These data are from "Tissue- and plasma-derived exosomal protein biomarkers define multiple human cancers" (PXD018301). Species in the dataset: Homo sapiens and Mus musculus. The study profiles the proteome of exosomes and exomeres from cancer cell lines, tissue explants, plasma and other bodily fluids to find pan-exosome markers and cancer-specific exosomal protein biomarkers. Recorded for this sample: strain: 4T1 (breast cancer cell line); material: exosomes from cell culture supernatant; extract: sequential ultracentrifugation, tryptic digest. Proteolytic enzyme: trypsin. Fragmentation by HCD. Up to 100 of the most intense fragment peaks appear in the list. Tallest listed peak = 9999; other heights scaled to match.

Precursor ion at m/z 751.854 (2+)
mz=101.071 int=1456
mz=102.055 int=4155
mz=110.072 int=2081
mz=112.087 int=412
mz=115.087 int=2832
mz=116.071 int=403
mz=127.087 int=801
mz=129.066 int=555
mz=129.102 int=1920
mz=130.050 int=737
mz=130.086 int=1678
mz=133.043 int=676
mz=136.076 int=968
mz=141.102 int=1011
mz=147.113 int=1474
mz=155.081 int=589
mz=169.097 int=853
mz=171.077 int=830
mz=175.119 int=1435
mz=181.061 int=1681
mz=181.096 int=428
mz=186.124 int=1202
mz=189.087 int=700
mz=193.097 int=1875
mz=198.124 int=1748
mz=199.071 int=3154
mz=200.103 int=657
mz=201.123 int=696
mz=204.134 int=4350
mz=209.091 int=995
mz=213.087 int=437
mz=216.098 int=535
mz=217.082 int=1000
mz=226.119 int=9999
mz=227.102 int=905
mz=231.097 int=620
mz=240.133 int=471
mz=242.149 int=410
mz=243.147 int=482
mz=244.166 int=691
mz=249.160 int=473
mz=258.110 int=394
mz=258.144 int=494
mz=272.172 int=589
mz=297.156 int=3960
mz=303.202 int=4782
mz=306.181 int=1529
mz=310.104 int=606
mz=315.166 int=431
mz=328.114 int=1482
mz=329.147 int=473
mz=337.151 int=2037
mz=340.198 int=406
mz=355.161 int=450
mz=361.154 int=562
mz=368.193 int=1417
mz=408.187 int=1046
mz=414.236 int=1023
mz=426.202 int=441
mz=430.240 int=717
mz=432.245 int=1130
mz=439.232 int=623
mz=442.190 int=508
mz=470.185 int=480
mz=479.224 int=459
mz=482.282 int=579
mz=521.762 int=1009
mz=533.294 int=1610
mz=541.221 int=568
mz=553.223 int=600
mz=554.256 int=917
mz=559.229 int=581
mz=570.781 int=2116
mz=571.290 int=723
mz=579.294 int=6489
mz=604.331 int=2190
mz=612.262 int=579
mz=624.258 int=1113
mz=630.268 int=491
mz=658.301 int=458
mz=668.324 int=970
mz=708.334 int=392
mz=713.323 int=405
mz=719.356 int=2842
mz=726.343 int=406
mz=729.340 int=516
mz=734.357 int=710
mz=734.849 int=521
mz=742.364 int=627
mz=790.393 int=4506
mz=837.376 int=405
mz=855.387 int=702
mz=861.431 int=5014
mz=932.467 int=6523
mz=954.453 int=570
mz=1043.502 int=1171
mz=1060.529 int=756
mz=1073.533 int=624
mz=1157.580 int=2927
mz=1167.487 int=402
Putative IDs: {"ESEPQAAADATE[Carbamidomethyl]VK": "30%", "ESEPQAAADATEVK[Carbamidomethyl]": "15%"}
Measured neutral mass: 1501.693 Da
Peak identities (top candidate): 101.07: imm Q, 102.06: a(1), 129.10: y(1)-H2O, 130.09: y(1)-NH3, 147.11: y(1), 189.09: a(2), 198.12: internal PQ-CO, 199.07: b(2)-H2O, 200.10: internal QA, 209.09: internal EP-H2O, 217.08: b(2), 226.12: internal PQ, 227.10: internal EP, 258.11: internal AAD, 297.16: internal PQA, 328.11: b(3)-H2O, 329.15: internal AAAD, 337.15: internal EPQ-H2O, 355.16: internal EPQ, 368.19: internal PQAA, 414.24: y(3)-H2O, 426.20: internal EPQA, 432.25: y(3), 439.23: internal PQAAA, 442.19: internal SEPQ, 521.76: y(10)-H2O++, 533.29: y(4), 553.22: b(5)-H2O, 554.26: internal PQAAAD, 570.78: y(11)-NH3++, 579.29: y(11)++, 604.33: y(5), 624.26: b(6)-H2O, 719.36: y(6), 790.39: y(7), 861.43: y(8), 932.47: y(9), 1043.50: y(10)-NH3, 1060.53: y(10), 1157.58: y(11)